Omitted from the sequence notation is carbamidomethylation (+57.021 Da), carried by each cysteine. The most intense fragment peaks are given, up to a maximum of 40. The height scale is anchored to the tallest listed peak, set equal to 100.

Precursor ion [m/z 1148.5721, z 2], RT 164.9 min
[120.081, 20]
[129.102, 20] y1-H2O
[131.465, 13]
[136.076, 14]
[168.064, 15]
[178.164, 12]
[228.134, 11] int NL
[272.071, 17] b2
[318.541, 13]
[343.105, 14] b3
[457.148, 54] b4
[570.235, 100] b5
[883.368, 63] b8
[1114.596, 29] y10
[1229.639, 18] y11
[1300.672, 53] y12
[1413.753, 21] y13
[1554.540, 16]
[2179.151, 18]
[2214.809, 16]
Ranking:
* [Gln->pyro-Glu]-QCANLQNAIADAEQRGELALK (prob. 0.90)
Precursor mass error: +0.8 ppm
Matched intensity: 74%
Cleavages seen: 8 of 20
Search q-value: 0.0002
From protein: Keratin, type II cytoskeletal 5 (KRT5, P13647)
Residues: 406-426
Taxon: Homo sapiens
Order not fixed by the main ion series: Q1-C2, Q6-A8, A12-K21

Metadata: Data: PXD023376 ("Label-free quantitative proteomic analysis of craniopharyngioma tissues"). The biological source of the sample is Homo sapiens. Label-free proteomic comparison of the two craniopharyngioma subtypes, adamantinomatous (ACP) and papillary (PCP), using frozen tumor tissue. Six ACP and six PCP tumors were each analysed by single-run LC-MS/MS to find subtype-associated protein changes. Experimental condition: material: tumor tissue; clinical group: adamantinomatous craniopharyngioma. Protein digestion was performed with trypsin. Mass spectrometer: Q Exactive Plus. Fragmentation method: HCD.